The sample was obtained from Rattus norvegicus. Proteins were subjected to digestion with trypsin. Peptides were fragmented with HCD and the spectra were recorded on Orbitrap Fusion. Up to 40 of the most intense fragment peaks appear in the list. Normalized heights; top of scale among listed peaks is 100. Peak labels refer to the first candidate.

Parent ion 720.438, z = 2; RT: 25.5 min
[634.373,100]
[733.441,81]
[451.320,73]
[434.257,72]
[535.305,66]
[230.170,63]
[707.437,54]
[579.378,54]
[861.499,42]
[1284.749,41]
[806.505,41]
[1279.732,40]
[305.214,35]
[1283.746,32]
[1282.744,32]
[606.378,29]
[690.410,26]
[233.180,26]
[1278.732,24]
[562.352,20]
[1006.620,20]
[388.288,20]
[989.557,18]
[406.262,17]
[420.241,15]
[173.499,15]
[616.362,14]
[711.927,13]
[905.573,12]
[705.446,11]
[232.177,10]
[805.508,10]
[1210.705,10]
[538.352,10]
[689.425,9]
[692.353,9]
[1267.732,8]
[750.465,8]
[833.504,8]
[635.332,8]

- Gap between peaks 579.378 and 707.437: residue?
  That is a gap of 128.059, so it matches glutamine (Q) (residue mass 128.059).

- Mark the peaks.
  305.214	tag ion
406.262	a1
434.257	b1
451.320	y1
535.305	b2
562.352	y2-NH3
579.378	y2
606.378	a3
616.362	b3-H2O
634.373	b3
689.425	y3-H2O
690.410	y3-NH3
705.446	a4
707.437	y3
711.927	precursor-NH3++
733.441	b4
806.505	y4
833.504	a5
861.499	b5
905.573	y5
989.557	b6
1006.620	y6

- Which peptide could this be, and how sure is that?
  * (+304.21)-ETVVQQK(+304.21) - 99%

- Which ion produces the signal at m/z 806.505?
  What appears at m/z 806.505 is y4, namely the last 4 residues (VQQK), charge 1+.

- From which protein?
  Neuronal pentraxin-2 (Nptx2, P97738), residues 69 to 75.

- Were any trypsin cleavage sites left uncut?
  Zero.